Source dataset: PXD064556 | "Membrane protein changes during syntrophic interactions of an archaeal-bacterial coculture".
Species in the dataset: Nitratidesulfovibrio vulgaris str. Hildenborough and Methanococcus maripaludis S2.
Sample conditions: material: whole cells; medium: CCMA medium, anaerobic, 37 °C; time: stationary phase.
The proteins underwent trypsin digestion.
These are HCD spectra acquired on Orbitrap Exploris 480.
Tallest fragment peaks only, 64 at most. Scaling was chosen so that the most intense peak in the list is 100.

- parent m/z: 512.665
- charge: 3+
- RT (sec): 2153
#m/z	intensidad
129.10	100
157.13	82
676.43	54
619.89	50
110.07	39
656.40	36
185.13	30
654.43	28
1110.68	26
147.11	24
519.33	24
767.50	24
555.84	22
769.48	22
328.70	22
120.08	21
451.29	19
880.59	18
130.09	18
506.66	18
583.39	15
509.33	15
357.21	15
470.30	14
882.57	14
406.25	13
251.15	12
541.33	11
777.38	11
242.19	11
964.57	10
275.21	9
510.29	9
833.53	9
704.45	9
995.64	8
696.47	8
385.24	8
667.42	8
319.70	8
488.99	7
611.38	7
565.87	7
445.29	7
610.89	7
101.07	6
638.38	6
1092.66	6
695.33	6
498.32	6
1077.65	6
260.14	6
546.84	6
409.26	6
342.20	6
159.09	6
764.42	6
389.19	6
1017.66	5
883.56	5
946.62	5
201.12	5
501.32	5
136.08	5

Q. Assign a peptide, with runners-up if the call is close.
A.
* AILKDILIHLMKK - almost certain, 99%

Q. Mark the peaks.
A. {"imm H": 110.07, "y1-H2O": 129.10, "y1-NH3": 130.09, "y1": 147.11, "a2": 157.13, "b2": 185.13, "int(LK)": 242.19, "int(IH)": 251.15, "int(MK)": 260.14, "y2": 275.21, "y5^2": 328.70, "int(DIL)": 342.20, "int(LKD)": 357.21, "y6^2": 385.24, "y3": 406.25, "y11^3": 451.29, "int(ILKD)": 470.30, "y12^3": 488.99, "y8^2": 498.32, "y4-H2O": 501.32, "parent-H2O^3": 506.66, "b9^2": 509.33, "int(HLMK)": 510.29, "y4": 519.33, "b5": 541.33, "y9-H2O^2": 546.84, "y9^2": 555.84, "b10^2": 565.87, "y10-H2O^2": 610.89, "y10-NH3^2": 611.38, "y10^2": 619.89, "b6": 654.43, "y5": 656.40, "y11-H2O^2": 667.42, "y11^2": 676.43, "b7": 767.50, "y6": 769.48, "b8": 880.59, "y7": 882.57, "y8": 995.64, "b9": 1017.66, "y9-H2O": 1092.66, "y9": 1110.68}